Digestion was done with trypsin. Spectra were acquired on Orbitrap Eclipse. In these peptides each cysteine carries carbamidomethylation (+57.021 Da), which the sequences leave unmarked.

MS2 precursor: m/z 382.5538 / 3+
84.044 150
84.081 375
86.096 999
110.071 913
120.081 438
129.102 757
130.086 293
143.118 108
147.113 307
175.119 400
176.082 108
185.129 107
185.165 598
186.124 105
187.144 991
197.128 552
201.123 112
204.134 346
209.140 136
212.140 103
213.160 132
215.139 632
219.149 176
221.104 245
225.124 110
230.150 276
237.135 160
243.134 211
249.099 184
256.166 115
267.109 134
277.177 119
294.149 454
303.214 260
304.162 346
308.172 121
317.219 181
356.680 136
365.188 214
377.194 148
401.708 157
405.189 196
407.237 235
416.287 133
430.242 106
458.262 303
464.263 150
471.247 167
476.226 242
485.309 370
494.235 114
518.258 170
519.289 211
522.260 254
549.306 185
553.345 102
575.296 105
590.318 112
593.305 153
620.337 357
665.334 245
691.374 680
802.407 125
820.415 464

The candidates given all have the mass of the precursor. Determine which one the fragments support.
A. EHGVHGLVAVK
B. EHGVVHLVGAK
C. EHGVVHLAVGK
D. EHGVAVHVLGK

EHGVAVHVLGK (D).

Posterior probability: 0.99
Ion assignments: 84.044 immonium E-H2O | 84.081 immonium K-NH3 | 86.096 immonium L/I | 110.071 immonium H | 129.102 y1-H2O+ | 130.086 y1-NH3+ | 147.113 y1+ | 186.124 y2-H2O+ | 204.134 y2+ | 249.099 b2-H2O+ | 267.109 b2+ | 277.177 y5++ | 308.172 internal AVH | 317.219 y3+ | 356.680 b7-H2O++ | 405.189 b4-H2O+ | 416.287 y4+ | 476.226 b5-H2O+ | 494.235 b5+ | 553.345 y5+ | 575.296 b6-H2O+ | 593.305 b6+